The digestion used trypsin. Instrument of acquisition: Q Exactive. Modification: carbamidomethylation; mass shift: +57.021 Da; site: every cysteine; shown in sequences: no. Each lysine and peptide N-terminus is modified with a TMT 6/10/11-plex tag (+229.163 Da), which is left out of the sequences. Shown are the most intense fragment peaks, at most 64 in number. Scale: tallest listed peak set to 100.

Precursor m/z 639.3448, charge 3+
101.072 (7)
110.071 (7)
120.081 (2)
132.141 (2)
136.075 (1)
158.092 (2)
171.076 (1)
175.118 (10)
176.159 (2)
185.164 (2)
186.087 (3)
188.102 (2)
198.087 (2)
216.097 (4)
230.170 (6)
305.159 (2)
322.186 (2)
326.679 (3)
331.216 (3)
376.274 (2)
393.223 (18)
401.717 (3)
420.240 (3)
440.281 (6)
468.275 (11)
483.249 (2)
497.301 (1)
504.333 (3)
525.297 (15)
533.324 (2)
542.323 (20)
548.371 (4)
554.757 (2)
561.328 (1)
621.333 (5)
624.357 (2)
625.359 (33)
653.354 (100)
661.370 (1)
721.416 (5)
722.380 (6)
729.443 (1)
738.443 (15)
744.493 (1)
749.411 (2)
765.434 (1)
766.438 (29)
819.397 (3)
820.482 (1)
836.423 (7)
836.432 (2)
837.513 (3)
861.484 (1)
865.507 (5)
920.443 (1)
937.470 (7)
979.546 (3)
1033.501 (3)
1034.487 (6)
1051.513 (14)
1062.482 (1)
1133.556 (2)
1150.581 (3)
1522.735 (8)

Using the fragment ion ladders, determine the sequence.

The precursor, m/z 639.3448 with charge state 3+, has neutral mass 1915.013 Da.

y-ion series, C-terminus onward, starting at 19.018 (water plus a proton):
y1 175.118: +156.100 = R
y2 322.186: +147.068 = F
y3 393.223: +71.037 = A
y5 621.333: +228.110 = possibly D + L/I, or E + V, or M + P
y6 722.380: +101.047 = T
y7 836.423: +114.043 = N
y8 937.470: +101.047 = T
y9 1051.513: +114.043 = N
y10 1150.581: +99.068 = V
From the final y ion to the whole peptide (MH+): 765.44 = an open gap

b fragments, read from the N-terminus, starting with one proton (1.007):
b1 331.216: +330.209 = T with the terminal +229.16
b2 468.275: +137.059 = H
b3 525.297: +57.022 = G
b4 653.354: +128.057 = Q
b5 766.438: +113.084 = L/I
b6 865.507: +99.069 = V
b7 979.546: +114.039 = N

From these steps alone: THGQLVNTNT[gap 228.110]AFR. Each L may be isoleucine.

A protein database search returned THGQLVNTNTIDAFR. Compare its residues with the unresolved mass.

228.110: ID, 228.111 by calculation
Total: 1915.011 Da calculated, 1915.013 Da from the precursor.

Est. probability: 99%
Identified fragments: 175.118 (y1), 322.186 (y2), 393.223 (y3), 621.333 (y5), 722.380 (y6), 836.423 (y7), 937.470 (y8), 1051.513 (y9), 1150.581 (y10), 331.216 (b1), 468.275 (b2), 525.297 (b3), 653.354 (b4), 766.438 (b5), 865.507 (b6), 979.546 (b7), 158.092 (y1-NH3), 305.159 (y2-NH3), 819.397 (y7-NH3), 920.443 (y8-NH3), 1033.501 (y9-H2O), 1034.487 (y9-NH3), 1133.556 (y10-NH3), 749.411 (b5-NH3), 440.281 (a2), 497.301 (a3), 625.359 (a4), 738.443 (a5), 837.513 (a6), 186.087 (internal GQ), 188.102 (internal NT-CO), 198.087 (internal NT-H2O), 216.097 (internal NT), 101.072 (imm Q), 110.071 (imm H), 120.081 (imm F), 230.170 (tag ion)